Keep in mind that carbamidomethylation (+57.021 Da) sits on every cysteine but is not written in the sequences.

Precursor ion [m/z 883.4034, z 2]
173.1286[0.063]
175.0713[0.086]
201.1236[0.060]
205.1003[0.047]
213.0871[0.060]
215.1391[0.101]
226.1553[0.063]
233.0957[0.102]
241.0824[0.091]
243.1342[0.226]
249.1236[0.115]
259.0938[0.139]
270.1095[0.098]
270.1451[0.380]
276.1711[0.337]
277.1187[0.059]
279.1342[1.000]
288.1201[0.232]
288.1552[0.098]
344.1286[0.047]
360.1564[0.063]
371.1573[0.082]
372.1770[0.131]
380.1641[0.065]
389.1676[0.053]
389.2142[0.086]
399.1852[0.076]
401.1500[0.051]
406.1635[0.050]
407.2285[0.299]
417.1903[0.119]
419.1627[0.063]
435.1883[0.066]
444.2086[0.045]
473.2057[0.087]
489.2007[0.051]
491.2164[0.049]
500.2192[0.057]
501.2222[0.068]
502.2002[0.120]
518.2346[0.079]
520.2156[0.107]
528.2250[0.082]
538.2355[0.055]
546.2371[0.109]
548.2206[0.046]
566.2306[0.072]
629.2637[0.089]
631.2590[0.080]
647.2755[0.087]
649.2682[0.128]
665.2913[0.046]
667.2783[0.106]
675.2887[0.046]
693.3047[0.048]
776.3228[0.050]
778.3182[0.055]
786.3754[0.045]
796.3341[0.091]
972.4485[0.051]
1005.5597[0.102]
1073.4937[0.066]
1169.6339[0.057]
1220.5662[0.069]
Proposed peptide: SSLEEFTGETMFKPY
Certainty: 99%
PTMs: none | Elemental formula: C80H116N16O27S | Calculated monoisotopic mass: 1764.7917 Da | Error: +0.3 ppm | Observed mass: 1764.792 Da
Assignments: 175.0713: b2 | 270.1095: int TGE-H2O | 270.1451: b3-H2O | 279.1342: y2 | 288.1201: int TGE | 288.1552: b3 | 372.1770: int LEE | 380.1641: int TMF | 389.1676: int TGET | 399.1852: b4-H2O | 406.1635: int EEF | 407.2285: y3 | 435.1883: int EFTG | 528.2250: b5-H2O | 546.2371: b5 | 675.2887: b6-H2O | 693.3047: b6 | 786.3754: y6 | 972.4485: y8 | 1073.4937: y9 | 1220.5662: y10

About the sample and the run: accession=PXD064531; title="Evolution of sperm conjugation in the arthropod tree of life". Proteins were cut into peptides with trypsin. Acquired on Orbitrap Fusion Lumos.